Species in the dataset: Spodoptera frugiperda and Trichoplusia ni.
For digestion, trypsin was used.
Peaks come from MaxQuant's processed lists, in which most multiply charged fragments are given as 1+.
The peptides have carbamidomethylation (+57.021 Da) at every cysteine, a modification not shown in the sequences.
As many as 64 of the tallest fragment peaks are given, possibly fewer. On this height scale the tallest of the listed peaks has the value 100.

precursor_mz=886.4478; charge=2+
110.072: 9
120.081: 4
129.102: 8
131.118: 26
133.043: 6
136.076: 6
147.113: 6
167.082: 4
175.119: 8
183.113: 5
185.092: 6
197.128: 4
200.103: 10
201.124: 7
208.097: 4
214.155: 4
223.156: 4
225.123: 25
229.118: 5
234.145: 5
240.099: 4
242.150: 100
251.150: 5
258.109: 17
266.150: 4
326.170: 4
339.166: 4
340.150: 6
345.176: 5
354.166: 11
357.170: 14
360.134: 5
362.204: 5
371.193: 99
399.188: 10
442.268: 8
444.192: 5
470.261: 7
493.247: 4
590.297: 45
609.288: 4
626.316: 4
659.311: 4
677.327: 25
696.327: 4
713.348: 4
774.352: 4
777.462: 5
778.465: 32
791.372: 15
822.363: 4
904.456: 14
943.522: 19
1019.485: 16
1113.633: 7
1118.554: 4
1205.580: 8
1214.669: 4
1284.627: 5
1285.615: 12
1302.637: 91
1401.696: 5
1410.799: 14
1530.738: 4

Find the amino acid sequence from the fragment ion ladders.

The precursor ion (m/z 886.4478, charge 2+) has a neutral mass of 1770.881 Da.

Here is the y series, read from the C-terminus and starting from water plus a proton (19.018):
y1 147.113: +128.095 = K
y2 234.145: +87.032 = S
y3 362.204: +128.059 = Q
y4 493.247: +131.043 = M
y5 590.297: +97.050 = P
y6 677.327: +87.030 = S
y7 791.372: +114.045 = N
y8 904.456: +113.084 = L/I
y9 1019.485: +115.029 = D
y10 1118.554: +99.069 = V
y11 1205.580: +87.026 = S
y12 1302.637: +97.057 = P
y13 1401.696: +99.059 = V
y14 1530.738: +129.042 = E
The whole peptide (MH+) lies 241.15 above the last y ion, matching tentatively L/I + Q, order unknown

b ladder, starting at 1.007 for a proton, read from the N-terminus:
b2 242.150: +241.143 = tentatively L/I + Q, order unknown
b3 371.193: +129.043 = E
b4 470.261: +99.068 = V

What the steps support is [gap 241.143]EVPSVDLNSPMQSK; they leave the rest open. Any L could be I.

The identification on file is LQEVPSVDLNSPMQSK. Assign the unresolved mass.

LQ accounts for the 241.143 gap (calc. 241.143).
Its calculated mass is 1770.882 Da, and the precursor gives 1770.881.

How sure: 0.99
Identified fragments:
242.150  b2
371.193  b3
1302.637  y12
590.297  y5
225.123  b2-NH3
677.327  y6
258.109  internal QE
1019.485  y9
791.372  y7
904.456  y8
1285.615  y12-NH3
354.166  b3-NH3
399.188  internal PSVD
442.268  a4
1205.580  y11
129.102  y1-H2O
470.261  b4
201.124  internal EV-CO
185.092  internal PS
147.113  y1
362.204  y3
234.145  y2
345.176  y3-NH3
1284.627  y12-H2O
229.118  internal EV
444.192  internal SPMQ
1401.696  y13
493.247  y4
214.155  a2
197.128  internal VP
240.099  internal QE-H2O
1118.554  y10
1530.738  y14
167.082  internal PS-H2O
326.170  internal EVP
626.316  internal PSVDLN
774.352  y7-NH3